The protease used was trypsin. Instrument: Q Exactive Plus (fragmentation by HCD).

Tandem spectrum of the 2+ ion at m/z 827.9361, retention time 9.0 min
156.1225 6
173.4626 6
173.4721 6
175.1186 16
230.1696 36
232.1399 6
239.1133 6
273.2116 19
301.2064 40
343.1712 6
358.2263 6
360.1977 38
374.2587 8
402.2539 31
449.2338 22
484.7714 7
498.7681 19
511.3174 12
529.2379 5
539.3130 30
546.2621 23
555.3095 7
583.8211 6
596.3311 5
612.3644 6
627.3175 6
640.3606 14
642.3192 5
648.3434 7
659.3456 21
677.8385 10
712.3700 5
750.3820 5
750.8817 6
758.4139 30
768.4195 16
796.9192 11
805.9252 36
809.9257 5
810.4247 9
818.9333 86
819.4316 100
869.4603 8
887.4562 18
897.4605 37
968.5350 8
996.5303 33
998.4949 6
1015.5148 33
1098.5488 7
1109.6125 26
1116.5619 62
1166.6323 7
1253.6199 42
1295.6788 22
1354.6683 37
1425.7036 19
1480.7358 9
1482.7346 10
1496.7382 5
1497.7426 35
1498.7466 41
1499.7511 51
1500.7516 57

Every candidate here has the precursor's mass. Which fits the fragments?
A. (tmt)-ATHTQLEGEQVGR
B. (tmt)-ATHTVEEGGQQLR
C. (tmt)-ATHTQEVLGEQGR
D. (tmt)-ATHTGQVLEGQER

C, (tmt)-ATHTQEVLGEQGR.

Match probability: 99%
Ions assigned:
175.1186 y1
232.1399 y2
360.1977 y3
546.2621 y5
659.3456 y6
758.4139 y7
887.4562 y8
1015.5148 y9
1116.5619 y10
1253.6199 y11
627.3175 y11 2+
1354.6683 y12
677.8385 y12 2+
301.2064 b1
402.2539 b2
539.3130 b3
640.3606 b4
768.4195 b5
897.4605 b6
449.2338 b6 2+
996.5303 b7
498.7681 b7 2+
1109.6125 b8
555.3095 b8 2+
1166.6323 b9
583.8211 b9 2+
1295.6788 b10
648.3434 b10 2+
712.3700 b11 2+
343.1712 y3-NH3
529.2379 y5-NH3
642.3192 y6-NH3
998.4949 y9-NH3
1098.5488 y10-H2O
273.2116 a1
374.2587 a2
511.3174 a3
612.3644 a4
869.4603 a6
968.5350 a7
818.9333 precursor-H2O 2+
819.4316 precursor-NH3 2+
239.1133 internal TH
230.1696 cleaved tag